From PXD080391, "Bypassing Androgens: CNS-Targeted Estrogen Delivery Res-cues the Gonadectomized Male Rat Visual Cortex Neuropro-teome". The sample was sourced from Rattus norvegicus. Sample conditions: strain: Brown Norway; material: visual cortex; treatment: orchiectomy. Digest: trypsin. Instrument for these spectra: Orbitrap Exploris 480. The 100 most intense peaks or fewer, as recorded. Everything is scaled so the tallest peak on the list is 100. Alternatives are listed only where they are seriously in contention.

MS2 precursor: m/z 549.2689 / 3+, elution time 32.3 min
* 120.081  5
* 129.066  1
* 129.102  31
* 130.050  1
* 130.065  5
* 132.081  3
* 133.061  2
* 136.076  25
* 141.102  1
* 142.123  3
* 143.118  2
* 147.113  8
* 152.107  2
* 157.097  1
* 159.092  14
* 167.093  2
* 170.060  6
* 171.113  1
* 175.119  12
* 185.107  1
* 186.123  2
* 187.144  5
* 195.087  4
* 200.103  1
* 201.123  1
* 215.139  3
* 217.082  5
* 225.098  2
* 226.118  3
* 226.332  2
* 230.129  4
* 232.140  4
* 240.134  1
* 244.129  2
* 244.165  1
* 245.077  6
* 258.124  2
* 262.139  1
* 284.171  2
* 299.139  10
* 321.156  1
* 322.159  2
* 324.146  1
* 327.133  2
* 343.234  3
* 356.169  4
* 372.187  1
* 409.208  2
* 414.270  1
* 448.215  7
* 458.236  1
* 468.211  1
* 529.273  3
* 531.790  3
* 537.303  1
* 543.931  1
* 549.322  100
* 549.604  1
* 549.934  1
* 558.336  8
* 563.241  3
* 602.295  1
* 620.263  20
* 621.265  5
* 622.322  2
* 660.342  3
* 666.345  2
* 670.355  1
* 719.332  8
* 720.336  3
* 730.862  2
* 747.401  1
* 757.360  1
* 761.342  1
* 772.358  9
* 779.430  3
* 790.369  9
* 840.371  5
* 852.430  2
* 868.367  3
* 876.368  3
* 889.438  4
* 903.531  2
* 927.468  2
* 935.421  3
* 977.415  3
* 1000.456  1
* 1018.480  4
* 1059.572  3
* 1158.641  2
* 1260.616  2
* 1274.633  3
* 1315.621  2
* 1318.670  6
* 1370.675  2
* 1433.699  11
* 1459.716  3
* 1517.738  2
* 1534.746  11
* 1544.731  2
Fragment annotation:
175.119 → y(1)
232.140 → y(2)
448.215 → y(4)
563.241 → y(5)
620.263 → y(6)
719.332 → y(7)
790.369 → y(8)
889.438 → y(9)
1018.480 → y(10)
1260.616 → y(13)
1459.716 → y(15)
258.124 → b(2)
757.360 → b(7)
927.468 → b(9)
772.358 → y(8)-H2O
1370.675 → y(14)-H2O
230.129 → a(2)
372.187 → GGKE internal
159.092 → immonium W
621.265 → y(6) isotope
720.336 → y(7) isotope
Best candidate: WAQGGKEVAVGDSEGR (very high)
Monoisotopic mass: 1644.7856 Da | Explained intensity: 25% | Bonds covered: 12 of 15 | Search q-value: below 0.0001 | Neutral mass: 1644.785 Da